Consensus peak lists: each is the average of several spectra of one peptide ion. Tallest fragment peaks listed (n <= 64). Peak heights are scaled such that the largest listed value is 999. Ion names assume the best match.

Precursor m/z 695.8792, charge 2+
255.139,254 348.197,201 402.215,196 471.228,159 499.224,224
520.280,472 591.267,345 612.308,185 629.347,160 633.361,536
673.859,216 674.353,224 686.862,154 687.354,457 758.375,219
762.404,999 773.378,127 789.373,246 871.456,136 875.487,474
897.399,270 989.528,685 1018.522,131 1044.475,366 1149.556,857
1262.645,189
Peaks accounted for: y4 520.280; y5 633.361; y6 762.404; y7 875.487; y8 989.528; y9 1149.556; y10 1262.645; b3 402.215; b6 758.375; b7 871.456; b8 1018.522; y2-17 255.139; b4-17 499.224; b5-17 612.308; precursor-18^2 686.862; precursor-17^2 687.354
Best candidate: KLC[+57.0215]NLELFTPR (prob. 0.99)
Mods: carbamidomethylation on C3; Intensity explained: 73%; Backbone bonds with an ion: 8 of 10; Stretches of unproven order: T9-R11

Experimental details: Biological source: Zea mays. Tandem mass spectra were obtained by CID.